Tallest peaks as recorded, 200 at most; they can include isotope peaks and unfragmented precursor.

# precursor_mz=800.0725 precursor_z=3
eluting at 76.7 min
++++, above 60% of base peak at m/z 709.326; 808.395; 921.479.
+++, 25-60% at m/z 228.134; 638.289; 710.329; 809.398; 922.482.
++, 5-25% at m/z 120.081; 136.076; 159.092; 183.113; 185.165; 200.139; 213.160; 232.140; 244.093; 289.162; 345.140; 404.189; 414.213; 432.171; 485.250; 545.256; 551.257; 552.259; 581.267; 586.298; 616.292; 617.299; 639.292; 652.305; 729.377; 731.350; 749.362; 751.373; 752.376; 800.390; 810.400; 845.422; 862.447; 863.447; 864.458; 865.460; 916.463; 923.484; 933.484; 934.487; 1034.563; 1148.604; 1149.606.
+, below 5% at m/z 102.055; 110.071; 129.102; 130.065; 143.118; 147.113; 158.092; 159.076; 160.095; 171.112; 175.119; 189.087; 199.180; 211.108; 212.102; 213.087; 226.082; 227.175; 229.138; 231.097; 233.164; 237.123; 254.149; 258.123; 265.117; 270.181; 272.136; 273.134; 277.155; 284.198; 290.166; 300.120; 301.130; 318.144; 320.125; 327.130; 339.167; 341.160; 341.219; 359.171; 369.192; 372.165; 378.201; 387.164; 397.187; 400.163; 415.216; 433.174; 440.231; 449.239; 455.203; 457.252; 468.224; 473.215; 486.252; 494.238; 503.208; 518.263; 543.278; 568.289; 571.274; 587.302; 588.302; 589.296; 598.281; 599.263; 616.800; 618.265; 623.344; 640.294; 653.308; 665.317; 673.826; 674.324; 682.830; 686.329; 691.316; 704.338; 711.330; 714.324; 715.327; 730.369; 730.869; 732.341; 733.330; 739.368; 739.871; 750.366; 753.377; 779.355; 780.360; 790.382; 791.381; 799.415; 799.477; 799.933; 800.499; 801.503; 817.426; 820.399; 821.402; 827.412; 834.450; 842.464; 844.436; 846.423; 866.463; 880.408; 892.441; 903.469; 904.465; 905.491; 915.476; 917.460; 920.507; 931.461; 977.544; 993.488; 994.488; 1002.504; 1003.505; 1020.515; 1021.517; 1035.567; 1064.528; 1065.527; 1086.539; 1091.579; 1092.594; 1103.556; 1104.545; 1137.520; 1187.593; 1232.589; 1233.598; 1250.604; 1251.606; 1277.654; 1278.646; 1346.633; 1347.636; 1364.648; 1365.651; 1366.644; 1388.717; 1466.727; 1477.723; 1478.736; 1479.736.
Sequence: LNWATYLASTENIIVASFDGRG, probability 0.99
Elemental formula: C108H164N28O34; Error: -0.3 ppm; Order not shown by the fragments: L1-N2, R21-G22
Ion assignments:
102.055 → imm. E
120.081 → imm. F
136.076 → imm. Y
143.118 → int. VA-CO
159.076 → int. AS
159.092 → imm. W
160.095 → imm. W+i
171.112 → int. VA
185.165 → int. IV-CO
189.087 → int. ST
199.180 → int. II-CO
200.139 → a2
211.108 → b2-NH3
213.087 → int. TE-H2O
213.160 → int. IV
226.082 → int. EN-H2O
227.175 → int. II
228.134 → b2
229.138 → b2+i
231.097 → int. TE
232.140 → y2
237.123 → int. TY-CO
244.093 → int. EN
258.123 → int. WA
265.117 → int. TY
272.136 → y3-NH3
273.134 → int. NW-CO
277.155 → int. YL
284.198 → int. IVA
289.162 → y3
290.166 → y3+i
301.130 → int. NW
320.125 → int. FDG
327.130 → int. TEN-H2O
341.160 → int. WAT-H2O
341.219 → int. NII
345.140 → int. TEN
359.171 → int. WAT
372.165 → int. NWA
378.201 → int. TYL
387.164 → y4-NH3
397.187 → b3-NH3
404.189 → y4
414.213 → b3
415.216 → b3+i
432.171 → int. STEN
433.174 → int. STEN+i
449.239 → int. ATYL
457.252 → a4
468.224 → b4-NH3
473.215 → int. NWAT
485.250 → b4
486.252 → b4+i
551.257 → y5
552.259 → y5+i
568.289 → b5-H2O
586.298 → b5
587.302 → b5+i
638.289 → y6
639.292 → y6+i
640.294 → y6+2i
691.316 → y7-H2O
709.326 → y7
710.329 → y7+i
711.330 → y7+2i
731.350 → b6-H2O
732.341 → b6-NH3
749.362 → b6
750.366 → b6+i
790.382 → y8-H2O
791.381 → y8-H2O+i
808.395 → y8
809.398 → y8+i
810.400 → y8+2i
834.450 → a7
844.436 → b7-H2O
845.422 → b7-NH3
846.423 → b7-NH3+i
862.447 → b7
863.447 → b7+i
903.469 → y9-H2O
904.465 → y9-H2O+i
905.491 → a8
915.476 → b8-H2O
916.463 → b8-NH3
917.460 → b8-NH3+i
921.479 → y9
922.482 → y9+i
923.484 → y9+2i
933.484 → b8
934.487 → b8+i
1002.504 → b9-H2O
1003.505 → b9-H2O+i
1020.515 → b9
1021.517 → b9+i
1034.563 → y10
1035.567 → y10+i
1103.556 → b10-H2O
1104.545 → b10-NH3
1148.604 → y11
1149.606 → y11+i
1232.589 → b11-H2O
1233.598 → b11-H2O+i
1250.604 → b11
1251.606 → b11+i
1277.654 → y12
1346.633 → b12-H2O
1347.636 → b12-H2O+i
1364.648 → b12
1365.651 → b12+i
1366.644 → b12+2i
1477.723 → b13
1478.736 → b13+i
1479.736 → b13+2i

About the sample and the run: The sample analysed here came from Homo sapiens. Peptide fragmentation: HCD.